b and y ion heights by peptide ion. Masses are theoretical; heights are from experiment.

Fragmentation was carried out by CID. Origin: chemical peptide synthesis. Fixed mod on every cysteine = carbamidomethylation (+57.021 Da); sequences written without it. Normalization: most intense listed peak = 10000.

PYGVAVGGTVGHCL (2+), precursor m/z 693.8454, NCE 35
261.123: 900 <b2>
292.133: 800 <y2>
318.145: 1801 <b3>
417.213: 2600 <b4>
429.191: 600 <y3>
485.742: 100 <y10++>
486.213: 1600 <y4>
488.250: 3101 <b5>
535.277: 700 <y11++>
548.283: 600 <b12++>
563.787: 200 <y12++>
585.281: 1400 <y5>
587.319: 5698 <b6>
628.298: 3201 <b13++>
644.340: 900 <b7>
645.319: 700 <y13++>
686.329: 400 <y6>
743.350: 1899 <y7>
800.372: 10000 <y8>
802.409: 900 <b9>
899.440: 4600 <y9>
901.478: 800 <b10>
958.499: 300 <b11>
970.477: 7100 <y10>
1069.546: 600 <y11>
1095.558: 1600 <b12>
1126.567: 3101 <y12>
1289.631: 300 <y13>

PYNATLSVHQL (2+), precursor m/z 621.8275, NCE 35
260.160: 1000 <y2>
261.123: 2800 <b2>
292.164: 100 <y5++>
348.706: 100 <y6++>
375.166: 3301 <b3>
397.219: 3799 <y3>
399.229: 200 <y7++>
446.203: 2900 <b4>
491.769: 1100 <y9++>
496.288: 1500 <y4>
547.251: 3101 <b5>
556.280: 10000 <b10++>
573.301: 500 <y10++>
583.320: 8599 <y5>
660.335: 2600 <b6>
696.404: 3999 <y6>
747.367: 500 <b7>
797.452: 5801 <y7>
846.436: 600 <b8>
868.489: 2800 <y8>
982.532: 6802 <y9>
983.495: 4600 <b9>
1111.553: 200 <b10>
1145.595: 600 <y10>

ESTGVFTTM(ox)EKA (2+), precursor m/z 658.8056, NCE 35
218.150: 200 <y2>
347.193: 200 <y3>
375.151: 100 <b4>
422.199: 100 <y7++>
471.734: 200 <y8++>
474.219: 1100 <b5>
494.228: 2800 <y4>
500.244: 300 <y9++>
594.284: 700 <y11++>
595.276: 1700 <y5>
614.282: 600 <b11++>
621.288: 500 <b6>
696.323: 3301 <y6>
722.336: 200 <b7>
823.383: 100 <b8>
843.392: 10000 <y7>
942.460: 600 <y8>
970.419: 200 <b9>
999.482: 700 <y9>
1099.461: 400 <b10>
1100.529: 500 <y10>

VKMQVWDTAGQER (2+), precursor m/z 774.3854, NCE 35
228.171: 400 <b2>
304.162: 300 <y2>
359.211: 1300 <b3>
388.680: 300 <y7++>
432.220: 200 <y3>
481.720: 100 <y8++>
487.270: 900 <b4>
489.242: 1600 <y4>
531.254: 100 <y9++>
558.779: 400 <b10++>
560.279: 1300 <y5>
586.338: 1899 <b5>
595.283: 200 <y10++>
661.326: 7402 <y6>
687.330: 200 <b12++>
724.851: 2400 <y12++>
887.444: 3201 <b7>
962.433: 10000 <y8>
988.492: 600 <b8>
1059.529: 900 <b9>
1061.501: 4399 <y9>
1116.551: 200 <b10>
1189.560: 2500 <y10>
1244.609: 300 <b11>
1320.600: 5200 <y11>
1373.652: 500 <b12>

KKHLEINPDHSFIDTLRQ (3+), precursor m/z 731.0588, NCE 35
257.197: 600 <b2>
259.158: 100 <y4++>
303.178: 200 <y2>
394.256: 200 <b3>
416.262: 200 <y3>
432.259: 100 <b7++>
490.264: 200 <y8++>
507.340: 400 <b4>
517.309: 3201 <y4>
538.298: 600 <b9++>
558.793: 2000 <y9++>
606.828: 3000 <b10++>
616.307: 300 <y10++>
632.336: 2500 <y5>
636.383: 800 <b5>
650.344: 2400 <b11++>
664.833: 1200 <y11++>
721.855: 1600 <y12++>
723.878: 400 <b12++>
745.420: 2500 <y6>
749.467: 600 <b6>
778.397: 1300 <y13++>
780.420: 1700 <b13++>
837.934: 3101 <b14++>
842.918: 2100 <y14++>
863.510: 1400 <b7>
888.457: 300 <b15++>
892.489: 3401 <y7>
899.460: 3401 <y15++>
944.999: 300 <b16++>
960.562: 800 <b8>
967.990: 10000 <y16++>
979.521: 4299 <y8>
1023.050: 2800 <b17++>
1032.037: 900 <y17++>
1075.589: 2100 <b9>
1116.580: 900 <y9>
1231.607: 200 <y10>
1328.659: 500 <y11>
1442.702: 100 <y12>

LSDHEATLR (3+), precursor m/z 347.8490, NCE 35
175.119: 100 <y1>
201.123: 400 <b2>
288.203: 100 <y2>
291.630: 200 <b5++>
327.148: 100 <b6++>
363.698: 500 <y6++>
389.251: 300 <y3>
421.212: 2200 <y7++>
453.209: 100 <b4>
460.288: 300 <y4>
464.728: 10000 <y8++>
589.330: 100 <y5>

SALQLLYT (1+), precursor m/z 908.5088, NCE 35
400.219: 100 <b4>
513.303: 1200 <b5>
626.387: 4800 <b6>
637.356: 200 <y5>
750.440: 200 <y6>
789.451: 10000 <b7>

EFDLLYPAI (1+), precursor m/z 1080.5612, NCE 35
463.255: 1500 <y4>
505.229: 200 <b4>
618.313: 700 <b5>
781.377: 10000 <b6>
878.429: 300 <b7>
949.467: 1200 <b8>

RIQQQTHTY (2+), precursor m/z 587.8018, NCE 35
283.129: 1000 <y2>
378.212: 100 <b6++>
398.251: 500 <b3>
420.188: 800 <y3>
446.741: 4199 <b7++>
497.265: 10000 <b8++>
521.235: 400 <y4>
526.310: 700 <b4>
654.368: 1300 <b5>
755.416: 2900 <b6>
777.353: 100 <y6>
892.475: 2200 <b7>

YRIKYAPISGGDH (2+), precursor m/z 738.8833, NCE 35
320.172: 600 <b2>
328.125: 100 <y3>
433.256: 300 <b3>
472.179: 1700 <y5>
503.298: 300 <b8++>
561.351: 2700 <b4>
657.352: 200 <y12++>
661.349: 10000 <b12++>
682.315: 2200 <y7>
724.414: 1899 <b5>
753.353: 800 <y8>
795.451: 3401 <b6>
892.504: 300 <b7>
916.416: 900 <y9>
1005.588: 2600 <b8>
1044.511: 300 <y10>
1092.620: 200 <b9>
1149.641: 300 <b10>
1157.595: 700 <y11>
1206.663: 500 <b11>
1321.690: 3201 <b12>

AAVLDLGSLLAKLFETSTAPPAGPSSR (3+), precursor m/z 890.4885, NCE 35
384.704: 1400 <y8++>
503.257: 200 <y5>
583.345: 100 <b6>
671.347: 300 <y7>
768.400: 10000 <y8>
771.451: 400 <b15++>
821.974: 900 <b16++>
823.431: 300 <y16++>
839.437: 1300 <y9>
840.483: 500 <b9>
858.949: 300 <y17++>
865.490: 300 <b17++>
916.014: 200 <b18++>
940.485: 500 <y10>
951.533: 2800 <b19++>
953.567: 300 <b10>
1024.604: 200 <b11>
1027.517: 200 <y11>
1044.060: 100 <y21++>
1084.104: 100 <b22++>
1152.699: 100 <b12>
1265.783: 200 <b13>
1412.851: 200 <b14>
1902.058: 500 <b19>